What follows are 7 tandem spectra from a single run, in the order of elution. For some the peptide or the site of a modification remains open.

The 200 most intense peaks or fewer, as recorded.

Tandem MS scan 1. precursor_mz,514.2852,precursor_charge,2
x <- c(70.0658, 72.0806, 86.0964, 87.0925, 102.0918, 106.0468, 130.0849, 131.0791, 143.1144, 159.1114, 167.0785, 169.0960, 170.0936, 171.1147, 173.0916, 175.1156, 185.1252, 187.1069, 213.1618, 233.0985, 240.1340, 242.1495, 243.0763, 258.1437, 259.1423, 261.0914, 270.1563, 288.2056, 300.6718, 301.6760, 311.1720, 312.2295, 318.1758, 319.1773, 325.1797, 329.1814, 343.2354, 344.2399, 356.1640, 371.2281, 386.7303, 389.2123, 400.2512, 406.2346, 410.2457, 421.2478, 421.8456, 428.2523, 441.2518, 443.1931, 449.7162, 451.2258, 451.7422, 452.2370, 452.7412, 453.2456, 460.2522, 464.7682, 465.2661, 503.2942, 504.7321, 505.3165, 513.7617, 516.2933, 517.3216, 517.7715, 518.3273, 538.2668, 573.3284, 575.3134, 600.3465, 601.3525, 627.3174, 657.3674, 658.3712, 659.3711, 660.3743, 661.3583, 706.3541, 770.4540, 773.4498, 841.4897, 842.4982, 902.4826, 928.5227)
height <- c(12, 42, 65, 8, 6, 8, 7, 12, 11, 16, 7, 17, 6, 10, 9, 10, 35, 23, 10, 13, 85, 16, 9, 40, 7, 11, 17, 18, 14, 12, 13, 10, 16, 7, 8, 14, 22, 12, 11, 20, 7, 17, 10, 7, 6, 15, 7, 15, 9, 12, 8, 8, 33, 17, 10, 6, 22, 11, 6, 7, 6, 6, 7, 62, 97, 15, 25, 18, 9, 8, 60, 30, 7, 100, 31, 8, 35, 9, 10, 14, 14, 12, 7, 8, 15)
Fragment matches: 240.1340: b3-H2O, 72.0806: imm V, 258.1437: b3, 187.1069: b2, 169.0960: b2-H2O, 159.1114: a2, 928.5227: y8, 421.2478: y7²⁺, 770.4540: y6, 841.4897: y7, 464.7682: y8²⁺, 175.1156: y1, 842.4982: y7 13C, 465.2661: y8²⁺ 13C
Proposed sequence: VSAKHAMKR [likely, 70%]

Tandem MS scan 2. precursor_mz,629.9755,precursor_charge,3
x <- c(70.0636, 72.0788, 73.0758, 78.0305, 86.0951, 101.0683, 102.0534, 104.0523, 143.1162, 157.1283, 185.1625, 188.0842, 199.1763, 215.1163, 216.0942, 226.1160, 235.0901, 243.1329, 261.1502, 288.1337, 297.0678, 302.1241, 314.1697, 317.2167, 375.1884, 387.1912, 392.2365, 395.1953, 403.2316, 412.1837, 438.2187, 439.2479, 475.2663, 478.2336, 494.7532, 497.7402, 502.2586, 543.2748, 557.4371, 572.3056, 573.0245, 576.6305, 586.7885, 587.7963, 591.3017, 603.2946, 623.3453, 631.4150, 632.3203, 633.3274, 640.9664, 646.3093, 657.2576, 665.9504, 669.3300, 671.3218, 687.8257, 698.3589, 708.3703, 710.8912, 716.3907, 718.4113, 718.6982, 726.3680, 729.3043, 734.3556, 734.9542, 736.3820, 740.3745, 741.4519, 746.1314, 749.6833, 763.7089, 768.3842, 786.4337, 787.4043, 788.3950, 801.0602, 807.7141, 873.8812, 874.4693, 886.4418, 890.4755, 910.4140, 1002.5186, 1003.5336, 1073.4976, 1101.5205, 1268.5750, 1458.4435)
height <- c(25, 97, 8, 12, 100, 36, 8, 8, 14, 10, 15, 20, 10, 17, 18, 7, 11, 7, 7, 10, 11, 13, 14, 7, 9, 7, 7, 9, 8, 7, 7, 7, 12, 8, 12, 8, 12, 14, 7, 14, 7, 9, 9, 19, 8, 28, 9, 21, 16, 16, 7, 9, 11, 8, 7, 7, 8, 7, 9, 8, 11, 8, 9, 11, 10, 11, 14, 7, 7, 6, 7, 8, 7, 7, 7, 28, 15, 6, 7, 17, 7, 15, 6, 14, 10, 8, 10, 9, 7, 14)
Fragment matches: 86.0951: imm L/I, 72.0788: imm V, 314.1697: int(ALE), 716.3907: y6, 657.2576: b6-NH3, 1002.5186: y9, 1101.5205: b10, 102.0534: imm E, 403.2316: y3, 104.0523: imm M
Proposed sequence: MENLDALVSQALEAVER [probable, 85%]
Protein match: Phenylalanine--tRNA ligase alpha subunit (pheS, Q88K23)

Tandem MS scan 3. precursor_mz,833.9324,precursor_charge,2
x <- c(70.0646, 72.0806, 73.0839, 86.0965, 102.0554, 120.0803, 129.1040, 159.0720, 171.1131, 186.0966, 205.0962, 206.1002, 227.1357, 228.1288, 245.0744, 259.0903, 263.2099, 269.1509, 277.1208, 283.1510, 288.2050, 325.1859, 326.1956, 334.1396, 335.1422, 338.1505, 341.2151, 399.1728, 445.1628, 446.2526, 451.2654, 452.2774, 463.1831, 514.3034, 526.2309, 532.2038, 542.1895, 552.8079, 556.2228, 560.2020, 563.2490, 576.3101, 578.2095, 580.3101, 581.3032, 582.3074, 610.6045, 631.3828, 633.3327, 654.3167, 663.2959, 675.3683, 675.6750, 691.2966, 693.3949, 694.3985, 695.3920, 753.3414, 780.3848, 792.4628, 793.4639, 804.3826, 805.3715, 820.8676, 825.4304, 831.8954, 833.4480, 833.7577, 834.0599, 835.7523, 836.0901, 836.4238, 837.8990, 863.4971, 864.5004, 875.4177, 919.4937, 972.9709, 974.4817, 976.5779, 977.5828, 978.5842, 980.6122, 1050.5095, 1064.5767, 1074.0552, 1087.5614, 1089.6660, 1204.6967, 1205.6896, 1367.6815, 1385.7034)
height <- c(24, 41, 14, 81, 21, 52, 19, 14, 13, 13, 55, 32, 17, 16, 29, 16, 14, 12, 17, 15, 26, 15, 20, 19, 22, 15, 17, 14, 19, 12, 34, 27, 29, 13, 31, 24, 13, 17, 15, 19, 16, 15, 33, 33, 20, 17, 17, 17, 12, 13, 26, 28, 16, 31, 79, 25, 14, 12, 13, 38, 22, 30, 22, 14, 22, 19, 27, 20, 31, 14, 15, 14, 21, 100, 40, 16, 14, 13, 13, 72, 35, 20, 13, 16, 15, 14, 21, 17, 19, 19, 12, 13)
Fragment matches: 863.4971: y7, 86.0965: imm L/I, 693.3949: y5, 976.5779: y8, 205.0962: b2, 120.0803: imm F, 72.0806: imm V, 864.5004: y7 13C, 792.4628: y6, 977.5828: y8 13C, 451.2654: y3, 580.3101: y4, 578.2095: b5, 691.2966: b6, 804.3826: b7, 463.1831: b4, 663.2959: a6, 288.2050: y2, 694.3985: y5 13C, 793.4639: y6 13C, 825.4304: precursor-NH3²⁺, 102.0554: imm E, 1087.5614: b10, 978.5842: y8 13C2, 334.1396: b3, 1204.6967: y10, 1205.6896: y10 13C, 560.2020: b5-H2O, 1089.6660: y9, 259.0903: int(EE), 875.4177: b8, 974.4817: b9, 171.1131: int(AV)
Proposed sequence: FGEEDILAVIEYLR [confident, 99%]
Protein match: Aldolase/synthase (PP_1791, Q88LY5)

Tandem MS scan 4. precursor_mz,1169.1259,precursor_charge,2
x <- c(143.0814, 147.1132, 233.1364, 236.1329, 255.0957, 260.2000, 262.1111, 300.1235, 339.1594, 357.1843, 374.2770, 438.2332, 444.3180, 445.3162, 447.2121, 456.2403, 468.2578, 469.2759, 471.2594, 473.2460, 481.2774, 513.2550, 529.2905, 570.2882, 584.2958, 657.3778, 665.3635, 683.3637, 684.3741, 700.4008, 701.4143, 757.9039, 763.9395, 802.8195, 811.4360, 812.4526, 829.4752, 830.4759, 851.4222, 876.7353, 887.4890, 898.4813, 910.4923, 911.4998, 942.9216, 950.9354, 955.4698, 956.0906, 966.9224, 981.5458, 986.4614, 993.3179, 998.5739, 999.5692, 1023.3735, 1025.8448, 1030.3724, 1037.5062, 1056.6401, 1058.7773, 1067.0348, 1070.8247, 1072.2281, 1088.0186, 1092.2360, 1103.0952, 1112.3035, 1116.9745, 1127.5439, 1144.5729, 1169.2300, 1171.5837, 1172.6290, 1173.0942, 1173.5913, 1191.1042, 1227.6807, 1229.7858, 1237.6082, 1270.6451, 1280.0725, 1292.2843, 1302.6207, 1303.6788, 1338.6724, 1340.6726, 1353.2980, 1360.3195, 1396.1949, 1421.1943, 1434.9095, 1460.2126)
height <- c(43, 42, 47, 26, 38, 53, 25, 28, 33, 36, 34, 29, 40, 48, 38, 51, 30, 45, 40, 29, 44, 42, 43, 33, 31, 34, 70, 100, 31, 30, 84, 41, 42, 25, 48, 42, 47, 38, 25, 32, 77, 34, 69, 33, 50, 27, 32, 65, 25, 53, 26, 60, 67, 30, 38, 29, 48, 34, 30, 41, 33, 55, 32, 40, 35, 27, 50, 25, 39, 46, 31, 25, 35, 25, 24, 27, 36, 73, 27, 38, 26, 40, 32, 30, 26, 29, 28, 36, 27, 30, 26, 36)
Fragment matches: 683.3637: b8, 701.4143: y7, 665.3635: b8-H2O, 910.4923: b10, 981.5458: b11, 260.2000: y2, 811.4360: b9, 829.4752: y8, 143.0814: b2, 812.4526: y8-NH3, 763.9395: y15²⁺, 147.1132: y1, 444.3180: y4, 830.4759: y8 13C, 1227.6807: y12, 911.4998: b10 13C, 584.2958: b7, 1338.6724: b14
Proposed sequence: AAAEALGVQVAEDLLGQGAEAILK [probable, 95%]
Protein match: Porphobilinogen deaminase (hemC, Q88RE5)

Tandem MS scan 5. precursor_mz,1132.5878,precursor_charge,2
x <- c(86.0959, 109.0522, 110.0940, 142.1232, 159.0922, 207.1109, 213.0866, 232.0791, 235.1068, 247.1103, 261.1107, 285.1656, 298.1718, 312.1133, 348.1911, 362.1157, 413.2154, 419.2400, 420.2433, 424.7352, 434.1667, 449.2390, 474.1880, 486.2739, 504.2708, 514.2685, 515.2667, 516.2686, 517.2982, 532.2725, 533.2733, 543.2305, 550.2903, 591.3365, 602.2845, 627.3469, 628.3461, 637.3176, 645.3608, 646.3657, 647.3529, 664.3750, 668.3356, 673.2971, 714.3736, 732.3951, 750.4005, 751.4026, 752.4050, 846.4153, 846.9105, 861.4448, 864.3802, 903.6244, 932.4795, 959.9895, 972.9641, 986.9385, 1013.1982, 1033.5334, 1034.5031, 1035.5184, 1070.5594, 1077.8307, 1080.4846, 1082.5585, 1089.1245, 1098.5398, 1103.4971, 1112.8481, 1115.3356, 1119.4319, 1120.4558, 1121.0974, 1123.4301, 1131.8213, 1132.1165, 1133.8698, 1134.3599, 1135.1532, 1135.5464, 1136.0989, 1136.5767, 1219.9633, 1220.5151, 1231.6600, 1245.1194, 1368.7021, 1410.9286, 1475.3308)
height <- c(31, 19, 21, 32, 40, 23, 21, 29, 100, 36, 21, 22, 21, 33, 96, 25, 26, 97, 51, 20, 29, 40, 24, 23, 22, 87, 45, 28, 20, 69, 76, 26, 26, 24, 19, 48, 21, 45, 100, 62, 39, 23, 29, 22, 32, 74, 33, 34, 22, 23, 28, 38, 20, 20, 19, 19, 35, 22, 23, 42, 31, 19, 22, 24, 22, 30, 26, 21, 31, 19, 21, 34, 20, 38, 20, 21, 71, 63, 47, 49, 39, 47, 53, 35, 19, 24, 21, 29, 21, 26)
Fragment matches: 235.1068: b2, 645.3608: b6-H2O, 419.2400: y3, 348.1911: b3, 732.3951: y6, 532.2725: b5-H2O, 646.3657: b6-H2O 13C, 420.2433: y3 13C, 1033.5334: b9, 159.0922: imm W, 449.2390: b4, 861.4448: y7, 750.4005: b7, 86.0959: imm L/I, 550.2903: b5, 1231.6600: b11, 486.2739: int(WVVT), 207.1109: a2, 932.4795: y8
Proposed sequence: SFITTISPWVVTAEALEPFR [possible, 50%]; else SFITTLSPWVVTAEALEPFR [possible, 50%]

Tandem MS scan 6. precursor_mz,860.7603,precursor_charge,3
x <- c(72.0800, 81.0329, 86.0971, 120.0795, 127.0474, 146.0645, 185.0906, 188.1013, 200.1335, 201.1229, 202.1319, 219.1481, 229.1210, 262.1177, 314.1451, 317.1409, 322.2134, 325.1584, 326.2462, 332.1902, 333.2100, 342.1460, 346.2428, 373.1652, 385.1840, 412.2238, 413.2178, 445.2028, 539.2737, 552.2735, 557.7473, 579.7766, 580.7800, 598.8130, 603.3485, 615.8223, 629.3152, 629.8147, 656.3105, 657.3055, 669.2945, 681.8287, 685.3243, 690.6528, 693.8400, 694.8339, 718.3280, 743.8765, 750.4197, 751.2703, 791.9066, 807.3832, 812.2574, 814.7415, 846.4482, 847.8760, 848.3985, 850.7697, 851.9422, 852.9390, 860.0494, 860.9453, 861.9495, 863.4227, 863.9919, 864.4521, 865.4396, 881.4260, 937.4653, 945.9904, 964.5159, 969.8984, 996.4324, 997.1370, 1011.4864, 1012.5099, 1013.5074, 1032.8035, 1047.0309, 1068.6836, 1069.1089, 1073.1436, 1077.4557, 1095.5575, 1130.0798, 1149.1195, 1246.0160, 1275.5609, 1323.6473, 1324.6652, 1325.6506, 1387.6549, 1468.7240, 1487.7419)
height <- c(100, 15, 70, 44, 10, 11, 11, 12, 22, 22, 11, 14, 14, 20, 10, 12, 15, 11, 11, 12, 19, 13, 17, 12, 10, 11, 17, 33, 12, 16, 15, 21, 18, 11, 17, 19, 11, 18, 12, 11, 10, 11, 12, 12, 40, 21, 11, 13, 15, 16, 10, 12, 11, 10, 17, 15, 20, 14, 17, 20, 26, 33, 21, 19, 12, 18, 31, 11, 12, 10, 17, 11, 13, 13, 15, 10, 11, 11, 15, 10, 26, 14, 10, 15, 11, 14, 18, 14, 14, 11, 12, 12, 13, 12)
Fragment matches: 72.0800: imm V, 86.0971: imm L/I, 120.0795: imm F, 445.2028: b5, 865.4396: y8, 848.3985: y8-NH3, 333.2100: y3, 413.2178: int(GLQN), 603.3485: y6, 964.5159: y9, 750.4197: y7, 1011.4864: b11, 1095.5575: y10, 1323.6473: y12, 1468.7240: b15-NH3, 539.2737: y10-H2O²⁺, 656.3105: b8, 317.1409: b4
Proposed sequence: ATSGQPGGLQNFVEVMVDFVNGSVK [probable, 90%]
Protein match: ATP synthase subunit a (atpB, Q88BW8)

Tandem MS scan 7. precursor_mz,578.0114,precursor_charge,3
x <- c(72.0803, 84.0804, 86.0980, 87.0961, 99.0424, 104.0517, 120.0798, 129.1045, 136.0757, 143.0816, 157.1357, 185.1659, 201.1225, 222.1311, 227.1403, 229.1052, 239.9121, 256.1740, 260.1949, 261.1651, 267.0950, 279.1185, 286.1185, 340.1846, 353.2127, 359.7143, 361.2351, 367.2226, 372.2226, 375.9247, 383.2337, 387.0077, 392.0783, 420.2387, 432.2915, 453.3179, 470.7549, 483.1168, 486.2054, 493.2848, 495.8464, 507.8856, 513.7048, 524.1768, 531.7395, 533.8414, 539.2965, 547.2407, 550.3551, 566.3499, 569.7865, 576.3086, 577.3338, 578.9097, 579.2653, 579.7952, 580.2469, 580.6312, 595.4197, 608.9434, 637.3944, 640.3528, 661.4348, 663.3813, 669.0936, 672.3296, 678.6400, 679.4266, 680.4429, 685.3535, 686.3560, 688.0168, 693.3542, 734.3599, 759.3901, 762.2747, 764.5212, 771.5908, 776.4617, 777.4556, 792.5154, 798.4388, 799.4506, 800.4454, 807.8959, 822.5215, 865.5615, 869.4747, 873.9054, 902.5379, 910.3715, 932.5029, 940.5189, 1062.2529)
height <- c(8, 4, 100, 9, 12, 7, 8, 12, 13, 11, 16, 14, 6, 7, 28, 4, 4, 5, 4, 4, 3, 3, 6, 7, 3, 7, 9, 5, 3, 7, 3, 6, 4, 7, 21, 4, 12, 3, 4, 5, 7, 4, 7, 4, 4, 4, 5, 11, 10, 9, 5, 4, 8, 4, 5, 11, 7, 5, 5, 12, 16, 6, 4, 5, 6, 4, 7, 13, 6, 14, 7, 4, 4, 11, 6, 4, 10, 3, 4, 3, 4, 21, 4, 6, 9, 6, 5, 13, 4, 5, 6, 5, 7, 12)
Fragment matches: 86.0980: imm L/I, 798.4388: y6, 685.3535: y5, 869.4747: y7, 136.0757: imm Y, 679.4266: b6, 470.7549: y8²⁺, 764.5212: a7, 120.0798: imm F, 340.1846: int(LPE), 686.3560: y5 13C, 940.5189: y8, 640.3528: y11²⁺, 792.5154: b7, 661.4348: b6-H2O, 84.0804: imm K-NH3
Proposed sequence: LLLLPEIAALFDLYK [probable, 90%]
Protein match: ATP synthase subunit delta (atpH, Q88BX1)

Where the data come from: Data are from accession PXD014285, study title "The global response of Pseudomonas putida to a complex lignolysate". Taxonomy: Pseudomonas putida KT2440. Pseudomonas putida KT2440 was grown on a lignin-derived liquor from sorghum biomass (BCD liquor) and on a model aromatic compound to compare global protein responses. Proteomics of cell pellets was compared across culture conditions and growth times. Experimental condition: strain: KT2440; material: cell pellet; time: 10 hours. The peptides come from proteins digested with trypsin. The mass spectrometer used for acquisition was 6550 iFunnel Q-TOF LC/MS.